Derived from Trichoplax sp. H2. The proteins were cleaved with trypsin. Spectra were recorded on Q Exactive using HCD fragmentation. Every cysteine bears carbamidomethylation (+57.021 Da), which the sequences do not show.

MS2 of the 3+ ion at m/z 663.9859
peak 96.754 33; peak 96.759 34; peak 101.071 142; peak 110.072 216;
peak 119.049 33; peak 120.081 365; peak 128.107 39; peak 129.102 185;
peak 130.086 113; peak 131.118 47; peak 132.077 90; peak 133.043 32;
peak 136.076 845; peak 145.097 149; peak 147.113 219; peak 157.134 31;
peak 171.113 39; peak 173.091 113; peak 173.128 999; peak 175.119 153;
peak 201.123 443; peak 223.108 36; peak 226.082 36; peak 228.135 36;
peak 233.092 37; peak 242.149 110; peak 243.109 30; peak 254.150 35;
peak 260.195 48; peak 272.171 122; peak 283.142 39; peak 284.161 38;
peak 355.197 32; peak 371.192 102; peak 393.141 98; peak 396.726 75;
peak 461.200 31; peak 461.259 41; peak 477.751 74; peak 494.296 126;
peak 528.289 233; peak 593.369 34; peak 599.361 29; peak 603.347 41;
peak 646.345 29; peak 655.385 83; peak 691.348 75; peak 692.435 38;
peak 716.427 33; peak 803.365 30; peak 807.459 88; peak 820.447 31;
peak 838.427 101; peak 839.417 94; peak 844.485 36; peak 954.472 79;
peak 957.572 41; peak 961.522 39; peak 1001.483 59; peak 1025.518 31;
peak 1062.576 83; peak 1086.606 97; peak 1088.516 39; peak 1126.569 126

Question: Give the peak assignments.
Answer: y1 = 175.12; y4 = 528.29; y5 = 691.35; y6 = 838.43; y7 = 1001.48; y8 = 1088.52; b2 = 243.11; b8 = 803.37; b2-NH3 = 226.08; internal AAV = 242.15; imm. Q = 101.07; imm. F = 120.08; imm. Y = 136.08

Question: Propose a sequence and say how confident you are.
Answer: NQPYTGAAVSYFYPQQR (0.99)
Probable second peptide in the scan: TVTAM(ox)DVVYALK [z=2] - y1 = 147.11; b2 = 201.12; y2 = 260.20; y4 = 494.30; y5 = 593.37; y6 = 692.44; y7 = 807.46